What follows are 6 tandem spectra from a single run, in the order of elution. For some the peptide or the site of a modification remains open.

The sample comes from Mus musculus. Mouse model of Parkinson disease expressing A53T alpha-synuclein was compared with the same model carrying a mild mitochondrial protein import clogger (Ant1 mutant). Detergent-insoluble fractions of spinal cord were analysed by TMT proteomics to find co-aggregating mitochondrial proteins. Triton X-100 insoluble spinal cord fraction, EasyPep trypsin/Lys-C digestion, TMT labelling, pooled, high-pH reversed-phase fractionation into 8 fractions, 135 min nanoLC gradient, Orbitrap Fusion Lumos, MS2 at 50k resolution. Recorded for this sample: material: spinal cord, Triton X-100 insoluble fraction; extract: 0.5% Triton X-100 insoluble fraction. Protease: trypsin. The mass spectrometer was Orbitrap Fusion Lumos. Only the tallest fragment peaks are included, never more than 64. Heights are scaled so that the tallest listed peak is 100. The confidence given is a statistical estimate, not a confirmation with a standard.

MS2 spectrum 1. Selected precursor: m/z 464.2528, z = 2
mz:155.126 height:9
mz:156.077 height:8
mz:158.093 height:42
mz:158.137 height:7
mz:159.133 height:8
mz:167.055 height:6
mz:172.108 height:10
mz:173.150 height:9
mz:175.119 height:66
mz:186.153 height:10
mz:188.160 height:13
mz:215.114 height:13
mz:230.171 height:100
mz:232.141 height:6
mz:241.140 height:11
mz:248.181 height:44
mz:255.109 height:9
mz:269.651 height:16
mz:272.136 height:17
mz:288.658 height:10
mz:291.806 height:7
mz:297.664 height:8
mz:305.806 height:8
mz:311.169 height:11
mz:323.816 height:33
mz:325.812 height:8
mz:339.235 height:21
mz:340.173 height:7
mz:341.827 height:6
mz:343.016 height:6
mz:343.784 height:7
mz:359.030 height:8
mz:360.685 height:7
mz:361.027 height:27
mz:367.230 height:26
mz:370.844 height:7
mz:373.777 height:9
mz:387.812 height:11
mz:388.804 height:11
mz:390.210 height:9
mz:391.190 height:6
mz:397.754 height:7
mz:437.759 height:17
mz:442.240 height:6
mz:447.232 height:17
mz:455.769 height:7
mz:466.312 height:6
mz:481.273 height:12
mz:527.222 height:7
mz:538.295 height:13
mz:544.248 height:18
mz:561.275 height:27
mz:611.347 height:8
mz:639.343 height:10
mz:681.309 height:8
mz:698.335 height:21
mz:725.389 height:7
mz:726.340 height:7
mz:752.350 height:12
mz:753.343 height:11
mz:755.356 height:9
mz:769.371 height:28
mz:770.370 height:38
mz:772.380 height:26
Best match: [+229.1629]-HNGTGGR, probability 99%
Error: +2.7 ppm | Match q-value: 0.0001
Matched peaks:
mz:155.126 height:9 ann:?
mz:156.077 height:8 ann:?
mz:158.093 height:42 ann:y1-NH3
mz:158.137 height:7 ann:?
mz:159.133 height:8 ann:?
mz:167.055 height:6 ann:?
mz:172.108 height:10 ann:?
mz:173.150 height:9 ann:?
mz:175.119 height:66 ann:y1
mz:186.153 height:10 ann:?
mz:188.160 height:13 ann:?
mz:215.114 height:13 ann:y2-NH3
mz:230.171 height:100 ann:whole tag
mz:232.141 height:6 ann:y2
mz:241.140 height:11 ann:?
mz:248.181 height:44 ann:?
mz:255.109 height:9 ann:?
mz:269.651 height:16 ann:?
mz:272.136 height:17 ann:y3-NH3
mz:288.658 height:10 ann:?
mz:291.806 height:7 ann:?
mz:297.664 height:8 ann:?
mz:305.806 height:8 ann:?
mz:311.169 height:11 ann:b4-H2O++
mz:323.816 height:33 ann:?
mz:325.812 height:8 ann:?
mz:339.235 height:21 ann:a1
mz:340.173 height:7 ann:b5-NH3++
mz:341.827 height:6 ann:?
mz:343.016 height:6 ann:?
mz:343.784 height:7 ann:?
mz:359.030 height:8 ann:?
mz:360.685 height:7 ann:?
mz:361.027 height:27 ann:?
mz:367.230 height:26 ann:b1
mz:370.844 height:7 ann:?
mz:373.777 height:9 ann:?
mz:387.812 height:11 ann:?
mz:388.804 height:11 ann:?
mz:390.210 height:9 ann:y4
mz:391.190 height:6 ann:?
mz:397.754 height:7 ann:?
mz:437.759 height:17 ann:?
mz:442.240 height:6 ann:?
mz:447.232 height:17 ann:y5
mz:455.769 height:7 ann:?
mz:466.312 height:6 ann:?
mz:481.273 height:12 ann:b2
mz:527.222 height:7 ann:?
mz:538.295 height:13 ann:b3
mz:544.248 height:18 ann:y6-NH3
mz:561.275 height:27 ann:y6
mz:611.347 height:8 ann:a4
mz:639.343 height:10 ann:b4
mz:681.309 height:8 ann:?
mz:698.335 height:21 ann:?
mz:725.389 height:7 ann:?
mz:726.340 height:7 ann:?
mz:752.350 height:12 ann:?
mz:753.343 height:11 ann:?
mz:755.356 height:9 ann:?
mz:769.371 height:28 ann:?
mz:770.370 height:38 ann:?
mz:772.380 height:26 ann:?

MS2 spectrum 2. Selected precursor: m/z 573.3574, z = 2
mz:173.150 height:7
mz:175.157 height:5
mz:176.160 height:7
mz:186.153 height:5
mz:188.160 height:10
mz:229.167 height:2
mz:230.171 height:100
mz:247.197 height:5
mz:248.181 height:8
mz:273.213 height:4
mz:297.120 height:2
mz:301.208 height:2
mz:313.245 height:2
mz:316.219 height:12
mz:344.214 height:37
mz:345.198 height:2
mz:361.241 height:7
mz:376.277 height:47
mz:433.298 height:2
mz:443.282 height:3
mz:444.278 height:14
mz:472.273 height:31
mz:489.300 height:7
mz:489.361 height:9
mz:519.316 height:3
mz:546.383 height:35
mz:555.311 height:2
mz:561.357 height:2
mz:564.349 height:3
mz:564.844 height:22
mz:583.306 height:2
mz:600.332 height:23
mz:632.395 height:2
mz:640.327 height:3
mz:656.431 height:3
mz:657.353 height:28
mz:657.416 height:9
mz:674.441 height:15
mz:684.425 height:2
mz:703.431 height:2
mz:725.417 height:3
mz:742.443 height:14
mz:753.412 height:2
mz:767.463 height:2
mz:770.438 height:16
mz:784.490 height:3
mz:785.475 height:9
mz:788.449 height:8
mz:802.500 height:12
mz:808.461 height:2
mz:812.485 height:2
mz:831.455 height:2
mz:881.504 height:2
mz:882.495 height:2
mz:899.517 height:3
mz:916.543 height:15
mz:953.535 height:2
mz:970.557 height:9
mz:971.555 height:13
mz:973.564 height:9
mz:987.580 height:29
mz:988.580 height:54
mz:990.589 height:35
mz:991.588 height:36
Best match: [+229.1629]-AAAAQQK[+229.1629], probability 55%
Matched peaks:
mz:173.150 height:7 ann:?
mz:175.157 height:5 ann:?
mz:176.160 height:7 ann:?
mz:186.153 height:5 ann:?
mz:188.160 height:10 ann:?
mz:229.167 height:2 ann:?
mz:230.171 height:100 ann:whole tag
mz:247.197 height:5 ann:?
mz:248.181 height:8 ann:?
mz:273.213 height:4 ann:a1
mz:297.120 height:2 ann:?
mz:301.208 height:2 ann:b1
mz:313.245 height:2 ann:?
mz:316.219 height:12 ann:?
mz:344.214 height:37 ann:?
mz:345.198 height:2 ann:?
mz:361.241 height:7 ann:?
mz:376.277 height:47 ann:y1
mz:433.298 height:2 ann:?
mz:443.282 height:3 ann:b3
mz:444.278 height:14 ann:?
mz:472.273 height:31 ann:?
mz:489.300 height:7 ann:?
mz:489.361 height:9 ann:?
mz:519.316 height:3 ann:?
mz:546.383 height:35 ann:?
mz:555.311 height:2 ann:?
mz:561.357 height:2 ann:?
mz:564.349 height:3 ann:p-H2O++
mz:564.844 height:22 ann:p-NH3++
mz:583.306 height:2 ann:?
mz:600.332 height:23 ann:?
mz:632.395 height:2 ann:y3
mz:640.327 height:3 ann:?
mz:656.431 height:3 ann:?
mz:657.353 height:28 ann:?
mz:657.416 height:9 ann:?
mz:674.441 height:15 ann:?
mz:684.425 height:2 ann:?
mz:703.431 height:2 ann:y4
mz:725.417 height:3 ann:?
mz:742.443 height:14 ann:a6
mz:753.412 height:2 ann:b6-NH3
mz:767.463 height:2 ann:?
mz:770.438 height:16 ann:b6
mz:784.490 height:3 ann:?
mz:785.475 height:9 ann:?
mz:788.449 height:8 ann:?
mz:802.500 height:12 ann:?
mz:808.461 height:2 ann:?
mz:812.485 height:2 ann:?
mz:831.455 height:2 ann:?
mz:881.504 height:2 ann:?
mz:882.495 height:2 ann:?
mz:899.517 height:3 ann:?
mz:916.543 height:15 ann:?
mz:953.535 height:2 ann:?
mz:970.557 height:9 ann:?
mz:971.555 height:13 ann:?
mz:973.564 height:9 ann:?
mz:987.580 height:29 ann:?
mz:988.580 height:54 ann:?
mz:990.589 height:35 ann:?
mz:991.588 height:36 ann:?

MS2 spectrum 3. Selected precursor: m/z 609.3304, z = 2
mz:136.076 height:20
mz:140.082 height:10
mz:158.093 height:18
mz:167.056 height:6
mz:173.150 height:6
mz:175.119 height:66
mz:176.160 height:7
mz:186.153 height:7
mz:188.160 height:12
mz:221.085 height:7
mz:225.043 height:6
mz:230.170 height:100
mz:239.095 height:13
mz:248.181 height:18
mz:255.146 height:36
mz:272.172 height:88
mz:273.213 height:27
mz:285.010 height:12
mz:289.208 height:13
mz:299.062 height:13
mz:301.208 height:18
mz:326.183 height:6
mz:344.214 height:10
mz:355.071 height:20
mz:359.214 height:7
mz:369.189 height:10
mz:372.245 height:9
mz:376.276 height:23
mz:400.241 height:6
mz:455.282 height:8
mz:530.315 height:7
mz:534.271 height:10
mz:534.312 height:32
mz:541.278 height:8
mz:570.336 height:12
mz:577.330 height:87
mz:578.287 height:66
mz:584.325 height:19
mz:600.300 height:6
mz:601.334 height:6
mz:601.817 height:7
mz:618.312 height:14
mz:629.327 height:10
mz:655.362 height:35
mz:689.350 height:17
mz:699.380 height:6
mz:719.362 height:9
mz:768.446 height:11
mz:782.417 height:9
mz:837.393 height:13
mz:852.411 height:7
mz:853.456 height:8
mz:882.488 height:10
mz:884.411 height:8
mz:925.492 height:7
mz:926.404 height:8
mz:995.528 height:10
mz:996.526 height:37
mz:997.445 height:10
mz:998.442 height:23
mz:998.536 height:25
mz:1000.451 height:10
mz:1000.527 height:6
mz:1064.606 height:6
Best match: [+229.1629]-AAM[+15.9949]EAINPR, probability 99%
Error: +2.1 ppm | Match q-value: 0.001 | Taxon: Mus musculus
Matched peaks:
mz:136.076 height:20 ann:?
mz:140.082 height:10 ann:?
mz:158.093 height:18 ann:y1-NH3
mz:167.056 height:6 ann:?
mz:173.150 height:6 ann:?
mz:175.119 height:66 ann:y1
mz:176.160 height:7 ann:?
mz:186.153 height:7 ann:?
mz:188.160 height:12 ann:?
mz:221.085 height:7 ann:?
mz:225.043 height:6 ann:?
mz:230.170 height:100 ann:whole tag
mz:239.095 height:13 ann:?
mz:248.181 height:18 ann:?
mz:255.146 height:36 ann:y2-NH3
mz:272.172 height:88 ann:y2
mz:273.213 height:27 ann:a1
mz:285.010 height:12 ann:?
mz:289.208 height:13 ann:?
mz:299.062 height:13 ann:?
mz:301.208 height:18 ann:b1
mz:326.183 height:6 ann:?
mz:344.214 height:10 ann:?
mz:355.071 height:20 ann:?
mz:359.214 height:7 ann:?
mz:369.189 height:10 ann:y3-NH3
mz:372.245 height:9 ann:b2
mz:376.276 height:23 ann:?
mz:400.241 height:6 ann:?
mz:455.282 height:8 ann:b3-CH4SO
mz:530.315 height:7 ann:?
mz:534.271 height:10 ann:?
mz:534.312 height:32 ann:?
mz:541.278 height:8 ann:?
mz:570.336 height:12 ann:y5
mz:577.330 height:87 ann:p-CH4SO++
mz:578.287 height:66 ann:?
mz:584.325 height:19 ann:b4-CH4SO
mz:600.300 height:6 ann:?
mz:601.334 height:6 ann:?
mz:601.817 height:7 ann:?
mz:618.312 height:14 ann:?
mz:629.327 height:10 ann:?
mz:655.362 height:35 ann:b5-CH4SO
mz:689.350 height:17 ann:?
mz:699.380 height:6 ann:y6
mz:719.362 height:9 ann:b5
mz:768.446 height:11 ann:b6-CH4SO
mz:782.417 height:9 ann:y7-CH4SO
mz:837.393 height:13 ann:?
mz:852.411 height:7 ann:?
mz:853.456 height:8 ann:y8-CH4SO
mz:882.488 height:10 ann:b7-CH4SO
mz:884.411 height:8 ann:?
mz:925.492 height:7 ann:?
mz:926.404 height:8 ann:?
mz:995.528 height:10 ann:?
mz:996.526 height:37 ann:?
mz:997.445 height:10 ann:?
mz:998.442 height:23 ann:?
mz:998.536 height:25 ann:?
mz:1000.451 height:10 ann:?
mz:1000.527 height:6 ann:?
mz:1064.606 height:6 ann:?

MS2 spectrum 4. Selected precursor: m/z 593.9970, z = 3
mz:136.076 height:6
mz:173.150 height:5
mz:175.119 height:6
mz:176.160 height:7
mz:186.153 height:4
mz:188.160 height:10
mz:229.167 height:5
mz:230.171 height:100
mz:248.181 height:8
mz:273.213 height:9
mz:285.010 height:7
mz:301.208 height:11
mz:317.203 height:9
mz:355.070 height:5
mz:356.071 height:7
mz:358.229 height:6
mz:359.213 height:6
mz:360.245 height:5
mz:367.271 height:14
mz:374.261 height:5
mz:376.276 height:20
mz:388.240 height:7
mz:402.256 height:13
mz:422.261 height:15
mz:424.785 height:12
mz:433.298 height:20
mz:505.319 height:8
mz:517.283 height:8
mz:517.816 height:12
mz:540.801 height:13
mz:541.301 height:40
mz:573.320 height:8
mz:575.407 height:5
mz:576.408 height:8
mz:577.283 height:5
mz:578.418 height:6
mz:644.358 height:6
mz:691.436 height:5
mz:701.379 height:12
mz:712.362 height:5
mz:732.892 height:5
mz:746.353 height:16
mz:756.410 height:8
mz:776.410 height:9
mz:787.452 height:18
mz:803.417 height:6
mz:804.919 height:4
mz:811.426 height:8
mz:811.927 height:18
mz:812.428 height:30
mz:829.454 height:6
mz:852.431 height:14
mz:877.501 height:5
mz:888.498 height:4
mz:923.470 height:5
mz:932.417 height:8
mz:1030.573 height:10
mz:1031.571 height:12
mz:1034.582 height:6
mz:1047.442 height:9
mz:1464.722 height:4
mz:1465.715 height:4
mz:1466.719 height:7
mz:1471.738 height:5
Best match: [+229.1629]-SAEGGDADDK[+229.1629]K[+229.1629], probability 99%
Error: +4.1 ppm | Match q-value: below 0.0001 | Taxon: Mus musculus
Matched peaks:
mz:136.076 height:6 ann:?
mz:173.150 height:5 ann:?
mz:175.119 height:6 ann:?
mz:176.160 height:7 ann:?
mz:186.153 height:4 ann:?
mz:188.160 height:10 ann:?
mz:229.167 height:5 ann:?
mz:230.171 height:100 ann:whole tag
mz:248.181 height:8 ann:?
mz:273.213 height:9 ann:?
mz:285.010 height:7 ann:?
mz:301.208 height:11 ann:?
mz:317.203 height:9 ann:b1
mz:355.070 height:5 ann:?
mz:356.071 height:7 ann:?
mz:358.229 height:6 ann:?
mz:359.213 height:6 ann:?
mz:360.245 height:5 ann:a2
mz:367.271 height:14 ann:y2++
mz:374.261 height:5 ann:?
mz:376.276 height:20 ann:y1
mz:388.240 height:7 ann:b2
mz:402.256 height:13 ann:?
mz:422.261 height:15 ann:?
mz:424.785 height:12 ann:y3++
mz:433.298 height:20 ann:?
mz:505.319 height:8 ann:?
mz:517.283 height:8 ann:b3
mz:517.816 height:12 ann:y5++
mz:540.801 height:13 ann:?
mz:541.301 height:40 ann:?
mz:573.320 height:8 ann:?
mz:575.407 height:5 ann:?
mz:576.408 height:8 ann:?
mz:577.283 height:5 ann:?
mz:578.418 height:6 ann:?
mz:644.358 height:6 ann:?
mz:691.436 height:5 ann:?
mz:701.379 height:12 ann:?
mz:712.362 height:5 ann:?
mz:732.892 height:5 ann:?
mz:746.353 height:16 ann:b6
mz:756.410 height:8 ann:?
mz:776.410 height:9 ann:?
mz:787.452 height:18 ann:?
mz:803.417 height:6 ann:?
mz:804.919 height:4 ann:?
mz:811.426 height:8 ann:?
mz:811.927 height:18 ann:?
mz:812.428 height:30 ann:?
mz:829.454 height:6 ann:?
mz:852.431 height:14 ann:?
mz:877.501 height:5 ann:?
mz:888.498 height:4 ann:?
mz:923.470 height:5 ann:?
mz:932.417 height:8 ann:b8
mz:1030.573 height:10 ann:?
mz:1031.571 height:12 ann:?
mz:1034.582 height:6 ann:?
mz:1047.442 height:9 ann:b9
mz:1464.722 height:4 ann:?
mz:1465.715 height:4 ann:?
mz:1466.719 height:7 ann:?
mz:1471.738 height:5 ann:?

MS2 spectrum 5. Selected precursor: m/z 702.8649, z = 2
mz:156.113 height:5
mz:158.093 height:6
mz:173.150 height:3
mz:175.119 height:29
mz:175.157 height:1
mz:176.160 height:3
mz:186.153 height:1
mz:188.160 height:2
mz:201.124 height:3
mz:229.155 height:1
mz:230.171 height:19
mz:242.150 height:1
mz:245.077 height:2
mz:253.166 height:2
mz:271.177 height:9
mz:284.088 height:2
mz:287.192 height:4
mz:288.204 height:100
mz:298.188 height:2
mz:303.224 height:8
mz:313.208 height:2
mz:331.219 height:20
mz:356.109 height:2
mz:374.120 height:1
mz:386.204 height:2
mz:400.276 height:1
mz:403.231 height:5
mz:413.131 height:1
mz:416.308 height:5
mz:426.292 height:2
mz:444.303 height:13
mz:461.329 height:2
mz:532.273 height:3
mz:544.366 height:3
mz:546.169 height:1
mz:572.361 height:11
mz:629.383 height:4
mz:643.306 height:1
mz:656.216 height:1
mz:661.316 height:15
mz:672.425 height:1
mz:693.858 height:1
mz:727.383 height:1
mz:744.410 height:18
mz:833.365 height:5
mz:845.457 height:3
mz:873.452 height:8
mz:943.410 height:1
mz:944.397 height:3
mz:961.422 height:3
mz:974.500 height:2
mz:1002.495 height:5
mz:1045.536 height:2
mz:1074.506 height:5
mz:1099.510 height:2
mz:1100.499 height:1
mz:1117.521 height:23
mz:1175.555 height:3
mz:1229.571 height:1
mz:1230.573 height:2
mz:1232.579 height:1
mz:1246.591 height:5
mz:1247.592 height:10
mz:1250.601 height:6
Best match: [+229.1629]-TIQGDEEDLR, probability 99%
Error: +4.1 ppm | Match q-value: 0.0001 | Taxon: Mus musculus
Matched peaks:
mz:156.113 height:5 ann:?
mz:158.093 height:6 ann:y1-NH3
mz:173.150 height:3 ann:?
mz:175.119 height:29 ann:y1
mz:175.157 height:1 ann:?
mz:176.160 height:3 ann:?
mz:186.153 height:1 ann:?
mz:188.160 height:2 ann:?
mz:201.124 height:3 ann:?
mz:229.155 height:1 ann:?
mz:230.171 height:19 ann:whole tag
mz:242.150 height:1 ann:IQ internal
mz:245.077 height:2 ann:DE internal
mz:253.166 height:2 ann:?
mz:271.177 height:9 ann:y2-NH3
mz:284.088 height:2 ann:?
mz:287.192 height:4 ann:?
mz:288.204 height:100 ann:y2
mz:298.188 height:2 ann:?
mz:303.224 height:8 ann:a1
mz:313.208 height:2 ann:?
mz:331.219 height:20 ann:b1
mz:356.109 height:2 ann:DEE-H2O internal
mz:374.120 height:1 ann:DEE internal
mz:386.204 height:2 ann:y3-NH3
mz:400.276 height:1 ann:?
mz:403.231 height:5 ann:y3
mz:413.131 height:1 ann:?
mz:416.308 height:5 ann:a2
mz:426.292 height:2 ann:b2-H2O
mz:444.303 height:13 ann:b2
mz:461.329 height:2 ann:?
mz:532.273 height:3 ann:y4
mz:544.366 height:3 ann:a3
mz:546.169 height:1 ann:?
mz:572.361 height:11 ann:b3
mz:629.383 height:4 ann:b4
mz:643.306 height:1 ann:y5-H2O
mz:656.216 height:1 ann:?
mz:661.316 height:15 ann:y5
mz:672.425 height:1 ann:?
mz:693.858 height:1 ann:p-H2O++
mz:727.383 height:1 ann:b5-NH3
mz:744.410 height:18 ann:b5
mz:833.365 height:5 ann:y7
mz:845.457 height:3 ann:a6
mz:873.452 height:8 ann:b6
mz:943.410 height:1 ann:y8-H2O
mz:944.397 height:3 ann:y8-NH3
mz:961.422 height:3 ann:y8
mz:974.500 height:2 ann:a7
mz:1002.495 height:5 ann:b7
mz:1045.536 height:2 ann:?
mz:1074.506 height:5 ann:y9
mz:1099.510 height:2 ann:b8-H2O
mz:1100.499 height:1 ann:b8-NH3
mz:1117.521 height:23 ann:b8
mz:1175.555 height:3 ann:?
mz:1229.571 height:1 ann:?
mz:1230.573 height:2 ann:?
mz:1232.579 height:1 ann:?
mz:1246.591 height:5 ann:?
mz:1247.592 height:10 ann:?
mz:1250.601 height:6 ann:?

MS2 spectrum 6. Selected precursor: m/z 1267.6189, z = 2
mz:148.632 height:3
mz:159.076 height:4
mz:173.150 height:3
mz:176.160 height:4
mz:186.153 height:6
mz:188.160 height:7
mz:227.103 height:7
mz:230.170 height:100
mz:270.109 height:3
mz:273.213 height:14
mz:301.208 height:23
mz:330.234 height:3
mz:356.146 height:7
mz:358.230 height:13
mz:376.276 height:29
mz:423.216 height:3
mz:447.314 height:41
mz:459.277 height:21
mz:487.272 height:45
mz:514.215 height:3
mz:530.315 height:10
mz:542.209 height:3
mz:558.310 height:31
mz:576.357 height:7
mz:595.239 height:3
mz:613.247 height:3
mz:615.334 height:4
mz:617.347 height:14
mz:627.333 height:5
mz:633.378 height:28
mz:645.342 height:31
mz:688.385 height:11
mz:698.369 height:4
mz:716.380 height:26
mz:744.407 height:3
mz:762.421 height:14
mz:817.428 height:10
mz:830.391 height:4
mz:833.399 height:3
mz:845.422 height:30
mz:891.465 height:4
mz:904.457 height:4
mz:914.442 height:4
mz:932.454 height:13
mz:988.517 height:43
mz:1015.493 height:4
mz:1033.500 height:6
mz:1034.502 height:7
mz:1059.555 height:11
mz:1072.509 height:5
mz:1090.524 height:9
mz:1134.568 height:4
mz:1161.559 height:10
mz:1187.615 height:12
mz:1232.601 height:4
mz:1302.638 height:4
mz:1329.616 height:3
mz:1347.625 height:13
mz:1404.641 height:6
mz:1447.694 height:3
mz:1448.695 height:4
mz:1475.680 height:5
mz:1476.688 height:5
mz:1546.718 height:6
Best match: [+229.1629]-AGEASAESTGAADGAAPEEGEAK[+229.1629], probability 99%
Error: +1.8 ppm | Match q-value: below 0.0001 | Taxon: Mus musculus
Matched peaks:
mz:148.632 height:3 ann:?
mz:159.076 height:4 ann:AS internal
mz:173.150 height:3 ann:?
mz:176.160 height:4 ann:?
mz:186.153 height:6 ann:?
mz:188.160 height:7 ann:?
mz:227.103 height:7 ann:PE internal
mz:230.170 height:100 ann:whole tag
mz:270.109 height:3 ann:?
mz:273.213 height:14 ann:a1
mz:301.208 height:23 ann:b1
mz:330.234 height:3 ann:a2
mz:356.146 height:7 ann:PEE internal
mz:358.230 height:13 ann:b2
mz:376.276 height:29 ann:y1
mz:423.216 height:3 ann:?
mz:447.314 height:41 ann:y2
mz:459.277 height:21 ann:a3
mz:487.272 height:45 ann:b3
mz:514.215 height:3 ann:?
mz:530.315 height:10 ann:a4
mz:542.209 height:3 ann:PEEGE internal
mz:558.310 height:31 ann:b4
mz:576.357 height:7 ann:y3
mz:595.239 height:3 ann:?
mz:613.247 height:3 ann:PEEGEA internal
mz:615.334 height:4 ann:?
mz:617.347 height:14 ann:a5
mz:627.333 height:5 ann:b5-H2O
mz:633.378 height:28 ann:y4
mz:645.342 height:31 ann:b5
mz:688.385 height:11 ann:a6
mz:698.369 height:4 ann:b6-H2O
mz:716.380 height:26 ann:b6
mz:744.407 height:3 ann:y5-H2O
mz:762.421 height:14 ann:y5
mz:817.428 height:10 ann:a7
mz:830.391 height:4 ann:?
mz:833.399 height:3 ann:?
mz:845.422 height:30 ann:b7
mz:891.465 height:4 ann:y6
mz:904.457 height:4 ann:a8
mz:914.442 height:4 ann:b8-H2O
mz:932.454 height:13 ann:b8
mz:988.517 height:43 ann:y7
mz:1015.493 height:4 ann:b9-H2O
mz:1033.500 height:6 ann:b9
mz:1034.502 height:7 ann:b9 iso1
mz:1059.555 height:11 ann:y8
mz:1072.509 height:5 ann:b10-H2O
mz:1090.524 height:9 ann:b10
mz:1134.568 height:4 ann:?
mz:1161.559 height:10 ann:b11
mz:1187.615 height:12 ann:y10
mz:1232.601 height:4 ann:b12
mz:1302.638 height:4 ann:y11
mz:1329.616 height:3 ann:b13-H2O
mz:1347.625 height:13 ann:b13
mz:1404.641 height:6 ann:b14
mz:1447.694 height:3 ann:a15
mz:1448.695 height:4 ann:a15 iso1
mz:1475.680 height:5 ann:b15
mz:1476.688 height:5 ann:b15 iso1
mz:1546.718 height:6 ann:b16